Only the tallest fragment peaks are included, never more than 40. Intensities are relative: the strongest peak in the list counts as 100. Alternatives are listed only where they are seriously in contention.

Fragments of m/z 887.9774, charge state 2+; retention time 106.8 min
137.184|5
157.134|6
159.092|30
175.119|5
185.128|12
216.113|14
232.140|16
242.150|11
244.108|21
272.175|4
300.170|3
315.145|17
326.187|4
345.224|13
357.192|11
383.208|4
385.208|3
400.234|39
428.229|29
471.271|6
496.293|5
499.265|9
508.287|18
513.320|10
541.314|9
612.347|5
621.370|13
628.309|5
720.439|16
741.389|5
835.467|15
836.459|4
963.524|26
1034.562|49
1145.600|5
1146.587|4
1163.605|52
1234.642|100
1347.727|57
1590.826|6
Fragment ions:
157.134 → a2
159.092 → immonium W
175.119 → y1
185.128 → b2
216.113 → GW-CO internal
232.140 → y2
242.150 → b3
244.108 → GW internal
272.175 → WL-CO internal
300.170 → WL internal
315.145 → AGW internal
345.224 → y3
357.192 → GWL internal
385.208 → LAEA internal
400.234 → a4
428.229 → b4
508.287 → y4
513.320 → a5
541.314 → b5
612.347 → b6
621.370 → y5
720.439 → y6
741.389 → b7
835.467 → y7
963.524 → y8
1034.562 → y9
1145.600 → y10-H2O
1146.587 → y10-NH3
1163.605 → y10
1234.642 → y11
1347.727 → y12
1590.826 → y14
Peptide call: LAGWLAEAQDVLYLGR
Probability correct: 0.99
Lower-ranked matches: nothing close
Molecular formula: C82H127N21O23 | Precursor mass error: -0.6 ppm | Share of listed intensity explained: 94% | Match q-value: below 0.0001 | Protein: Glutamine--fructose-6-phosphate aminotransferase [isomerizing] (glmS, A1AZN7) | Order not shown by the fragments: L1-A2

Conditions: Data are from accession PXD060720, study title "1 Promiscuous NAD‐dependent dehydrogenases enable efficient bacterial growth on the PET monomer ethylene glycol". The specimen is from Paracoccus denitrificans SD1. The sample: material: cells. enzyme=trypsin. The spectra come from Orbitrap Exploris 480, and fragmentation was by HCD.